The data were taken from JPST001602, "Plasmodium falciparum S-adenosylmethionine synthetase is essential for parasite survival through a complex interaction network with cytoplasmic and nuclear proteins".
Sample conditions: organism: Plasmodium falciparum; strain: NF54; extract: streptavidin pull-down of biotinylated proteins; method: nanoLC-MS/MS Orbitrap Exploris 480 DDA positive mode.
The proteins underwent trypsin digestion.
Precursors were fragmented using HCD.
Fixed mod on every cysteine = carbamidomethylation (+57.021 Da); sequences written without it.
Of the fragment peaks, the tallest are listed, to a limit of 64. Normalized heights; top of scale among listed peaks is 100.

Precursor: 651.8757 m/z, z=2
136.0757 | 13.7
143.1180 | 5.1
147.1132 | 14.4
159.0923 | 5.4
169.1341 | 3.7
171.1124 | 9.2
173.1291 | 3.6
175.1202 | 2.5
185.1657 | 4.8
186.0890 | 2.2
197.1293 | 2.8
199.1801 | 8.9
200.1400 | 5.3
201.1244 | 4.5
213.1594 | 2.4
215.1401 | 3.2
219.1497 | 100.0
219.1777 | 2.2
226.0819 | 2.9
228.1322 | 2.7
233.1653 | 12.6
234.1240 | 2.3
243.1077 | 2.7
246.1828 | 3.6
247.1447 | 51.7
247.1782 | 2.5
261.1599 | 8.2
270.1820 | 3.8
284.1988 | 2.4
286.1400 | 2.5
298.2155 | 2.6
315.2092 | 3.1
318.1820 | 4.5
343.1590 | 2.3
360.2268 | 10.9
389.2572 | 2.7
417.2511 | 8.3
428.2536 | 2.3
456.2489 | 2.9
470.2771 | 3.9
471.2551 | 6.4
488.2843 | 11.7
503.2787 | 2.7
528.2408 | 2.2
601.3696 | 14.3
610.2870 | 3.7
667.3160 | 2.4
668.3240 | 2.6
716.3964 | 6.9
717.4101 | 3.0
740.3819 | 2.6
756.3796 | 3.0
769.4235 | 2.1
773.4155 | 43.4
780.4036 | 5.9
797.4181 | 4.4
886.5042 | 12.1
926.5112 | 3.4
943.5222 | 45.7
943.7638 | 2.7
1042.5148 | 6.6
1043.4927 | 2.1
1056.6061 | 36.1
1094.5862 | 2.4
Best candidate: FVLGLGDIQNVK
Match confidence: 99%
PTMs: none
Error: +1.9 ppm
Intensity explained: 72%
Cleavages seen: 10 of 11
Fragment ions: 143.1180 int. LG-CO | 147.1132 y1+ | 171.1124 int. LG | 185.1657 int. VL-CO | 213.1594 int. VL | 219.1497 a2+ | 243.1077 int. QN | 246.1828 y2+ | 247.1447 b2+ | 270.1820 int. VLG | 284.1988 int. LGL | 286.1400 int. LGD | 360.2268 b3+ | 389.2572 a4+ | 417.2511 b4+ | 470.2771 y4-H2O+ | 471.2551 y4-NH3+ | 488.2843 y4+ | 601.3696 y5+ | 716.3964 y6+ | 773.4155 y7+ | 886.5042 y8+ | 926.5112 b9-NH3+ | 943.5222 b9+ | 1056.6061 y10+